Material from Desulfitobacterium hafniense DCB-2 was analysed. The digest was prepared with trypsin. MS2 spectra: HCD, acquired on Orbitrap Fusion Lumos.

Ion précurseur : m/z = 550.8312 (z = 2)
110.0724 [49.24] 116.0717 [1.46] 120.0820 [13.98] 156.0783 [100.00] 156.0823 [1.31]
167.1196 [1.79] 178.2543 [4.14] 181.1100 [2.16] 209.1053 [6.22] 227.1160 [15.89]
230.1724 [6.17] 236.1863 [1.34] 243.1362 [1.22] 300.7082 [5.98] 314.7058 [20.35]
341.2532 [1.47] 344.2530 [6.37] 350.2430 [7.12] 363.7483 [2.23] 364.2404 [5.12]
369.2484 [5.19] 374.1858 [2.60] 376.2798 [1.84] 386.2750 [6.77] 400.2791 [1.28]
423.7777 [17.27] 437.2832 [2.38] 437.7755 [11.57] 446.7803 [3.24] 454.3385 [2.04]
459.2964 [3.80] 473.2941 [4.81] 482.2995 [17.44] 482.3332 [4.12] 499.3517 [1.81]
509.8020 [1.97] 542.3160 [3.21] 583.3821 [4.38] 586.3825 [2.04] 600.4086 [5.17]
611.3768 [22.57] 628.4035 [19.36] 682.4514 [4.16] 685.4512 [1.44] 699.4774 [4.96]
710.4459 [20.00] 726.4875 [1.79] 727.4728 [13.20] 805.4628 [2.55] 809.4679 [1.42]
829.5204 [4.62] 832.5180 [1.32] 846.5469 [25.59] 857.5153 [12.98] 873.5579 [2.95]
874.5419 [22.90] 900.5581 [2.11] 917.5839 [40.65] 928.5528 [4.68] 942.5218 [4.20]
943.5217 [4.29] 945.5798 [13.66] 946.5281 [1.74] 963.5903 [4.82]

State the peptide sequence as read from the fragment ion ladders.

The precursor appears at m/z 550.8312 with charge 2+; its neutral mass is 1099.648 Da.

Reading the y ions from the C-terminus, with water plus a proton (19.018) as the start:
y1 156.0783: +137.0605 = H
y2 227.1160: +71.0377 = A
y3 374.1858: +147.0698 = F
From the last y ion to the intact peptide (MH+): 726.47 = an unassigned stretch

b ladder as read from the N-terminus, with a proton (1.007) as the base:
b1 386.2750: +385.2677 = R with the terminal +229.16
b3 628.4035: +242.1285 = a gap that fits E + L/I (order open)
b4 727.4728: +99.0693 = V
b5 874.5419: +147.0691 = F
b6 945.5798: +71.0379 = A
Step from the last b ion to MH+ less water: 137.06 = H

Putting the steps together: [TMT6plex]-R(242.1285 Da)VFAH. This is not a full sequence.

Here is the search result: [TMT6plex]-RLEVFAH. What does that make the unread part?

242.1285 = LE (calculated 242.127)
The peptide's calculated mass is 1099.634 Da.

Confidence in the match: 0.99
Fragment matches: 110.0724 -> H immonium | 120.0820 -> F immonium | 156.0783 -> y1 | 209.1053 -> y2-H2O | 227.1160 -> y2 | 230.1724 -> intact tag | 243.1362 -> int. LE | 364.2404 -> b4(2+) | 374.1858 -> y3 | 386.2750 -> b1 | 437.7755 -> b5(2+) | 473.2941 -> b6(2+) | 482.3332 -> b2-NH3 | 542.3160 -> precursor-NH3(2+) | 600.4086 -> a3 | 611.3768 -> b3-NH3 | 628.4035 -> b3 | 699.4774 -> a4 | 710.4459 -> b4-NH3 | 727.4728 -> b4 | 846.5469 -> a5 | 857.5153 -> b5-NH3 | 874.5419 -> b5 | 917.5839 -> a6 | 928.5528 -> b6-NH3 | 945.5798 -> b6